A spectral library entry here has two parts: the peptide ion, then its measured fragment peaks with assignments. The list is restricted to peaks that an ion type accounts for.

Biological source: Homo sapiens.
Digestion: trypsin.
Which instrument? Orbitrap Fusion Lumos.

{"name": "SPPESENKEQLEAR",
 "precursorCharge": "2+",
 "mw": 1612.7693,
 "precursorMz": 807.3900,
 "x": [157.096, 175.119, 185.092, 246.157, 375.193, 411.182, 498.227, 616.342, 715.344, 715.851, 745.382, 763.874, 798.399, 873.476, 987.513, 1203.588, 1332.626, 1429.687],
 "I": [52, 12, 22, 23, 7, 6, 7, 9, 19, 22, 11, 44, 28, 12, 10, 31, 13, 100],
 "assignment": ["a2", "y1", "b2", "y2", "y3", "b4", "b5", "y5", "y12++", "y12++ iso1", "y6", "y13++", "precursor-H2O++", "y7", "y8", "y10", "y11", "y12"]}
Certainty: 99%

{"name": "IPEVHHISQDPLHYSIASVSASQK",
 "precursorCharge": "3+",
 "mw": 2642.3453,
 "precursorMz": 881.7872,
 "x": [183.149, 227.102, 251.150, 258.145, 275.171, 340.185, 348.202, 362.204, 374.166, 520.273, 578.785, 639.326, 706.368, 713.376, 744.391, 752.388, 777.403, 826.456, 844.097, 868.430, 890.493, 969.511, 977.526, 1004.010, 1034.524, 1138.570, 1140.584, 1156.569, 1253.629, 1265.634, 1277.642, 1366.703, 1487.770],
 "I": [23, 20, 19, 30, 21, 27, 24, 41, 28, 51, 19, 42, 34, 39, 34, 39, 58, 38, 32, 18, 32, 25, 86, 21, 38, 20, 89, 100, 19, 20, 42, 68, 19],
 "assignment": ["a2", "internal PE", "internal HI", "y2-NH3", "y2", "b3", "internal PLH", "y3", "internal SASQ", "y5", "b10++", "y12++", "y7", "b6", "y14++", "b13++", "y8", "b7", "y23+++", "b15-H2O++", "y9", "b17++", "y10", "b18-H2O++", "y19++", "b10-H2O", "y11", "b10", "b11", "y23++", "y12", "b12", "y14"]}
Certainty: 99%